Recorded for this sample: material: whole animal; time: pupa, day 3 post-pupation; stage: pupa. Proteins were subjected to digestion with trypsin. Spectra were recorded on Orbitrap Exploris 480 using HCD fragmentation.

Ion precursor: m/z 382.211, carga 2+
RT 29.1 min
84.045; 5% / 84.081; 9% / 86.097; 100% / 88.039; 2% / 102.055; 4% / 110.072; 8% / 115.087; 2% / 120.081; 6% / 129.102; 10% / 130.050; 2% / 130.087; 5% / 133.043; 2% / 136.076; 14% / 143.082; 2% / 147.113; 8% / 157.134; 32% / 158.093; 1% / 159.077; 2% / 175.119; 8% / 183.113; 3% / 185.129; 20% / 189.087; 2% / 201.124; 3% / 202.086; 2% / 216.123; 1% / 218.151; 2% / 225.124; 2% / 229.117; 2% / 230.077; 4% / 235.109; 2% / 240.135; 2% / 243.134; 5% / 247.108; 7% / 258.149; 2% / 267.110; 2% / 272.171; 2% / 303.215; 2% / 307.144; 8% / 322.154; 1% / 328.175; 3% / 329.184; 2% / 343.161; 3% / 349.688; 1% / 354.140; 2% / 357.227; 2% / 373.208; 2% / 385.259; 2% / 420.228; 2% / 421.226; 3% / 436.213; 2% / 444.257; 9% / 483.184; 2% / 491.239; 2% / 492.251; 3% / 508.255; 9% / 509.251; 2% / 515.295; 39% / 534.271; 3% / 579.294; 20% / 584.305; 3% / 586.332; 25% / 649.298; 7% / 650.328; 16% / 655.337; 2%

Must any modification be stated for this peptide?
The answer is yes: oxidation on M6.

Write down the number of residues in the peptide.
7 amino acid residues.

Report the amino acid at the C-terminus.
Arginine, R.

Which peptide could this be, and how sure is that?
LAASVM[+15.9949]R
Certainty: confident

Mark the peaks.
L/I immonium 86.097 | internal AA-CO 115.087 | internal AA 143.082 | a2 157.134 | y1-NH3 158.093 | internal AS 159.077 | y1 175.119 | b2 185.129 | y2 322.154 | internal AASV 329.184 | y3-CH4SO 357.227 | precursor-H2O++ 373.208 | y3 421.226 | y4-CH4SO 444.257 | y4 508.255 | y5-CH4SO 515.295 | y5 579.294 | y6-CH4SO 586.332 | y6 650.328

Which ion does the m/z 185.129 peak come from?
The peak at m/z 185.129 is b2: the first 2 residues (LA), charge 1+.